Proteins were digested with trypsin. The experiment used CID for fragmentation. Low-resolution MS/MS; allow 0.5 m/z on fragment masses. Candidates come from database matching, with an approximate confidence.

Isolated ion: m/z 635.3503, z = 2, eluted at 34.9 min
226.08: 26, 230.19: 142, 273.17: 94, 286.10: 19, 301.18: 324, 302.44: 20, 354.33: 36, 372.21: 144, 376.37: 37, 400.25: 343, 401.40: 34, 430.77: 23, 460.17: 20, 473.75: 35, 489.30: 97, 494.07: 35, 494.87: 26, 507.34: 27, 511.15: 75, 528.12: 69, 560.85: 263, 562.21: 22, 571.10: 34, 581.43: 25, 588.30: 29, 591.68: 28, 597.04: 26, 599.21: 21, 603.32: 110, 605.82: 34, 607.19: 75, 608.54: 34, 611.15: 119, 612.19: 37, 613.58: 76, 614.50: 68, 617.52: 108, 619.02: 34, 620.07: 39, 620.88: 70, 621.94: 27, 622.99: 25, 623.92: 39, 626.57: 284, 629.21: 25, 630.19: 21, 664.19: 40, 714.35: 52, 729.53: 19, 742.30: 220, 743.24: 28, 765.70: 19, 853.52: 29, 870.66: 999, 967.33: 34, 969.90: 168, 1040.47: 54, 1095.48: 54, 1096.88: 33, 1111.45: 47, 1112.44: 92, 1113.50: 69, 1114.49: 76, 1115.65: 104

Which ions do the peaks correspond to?
y7 870.66, b2 400.25, b1 301.18, precursor-H2O^2 626.57, b5 742.30, a2 372.21, b4 611.15, a1 273.17, y4-NH3 511.15, y4 528.12, b8 1095.48, b4 iso1 612.19, b2 iso1 401.40, b7 967.33, b5 iso1 743.24, y2-NH3 286.10

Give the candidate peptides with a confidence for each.
(+229.16)-AVPNMPQQR
Conf.: 99%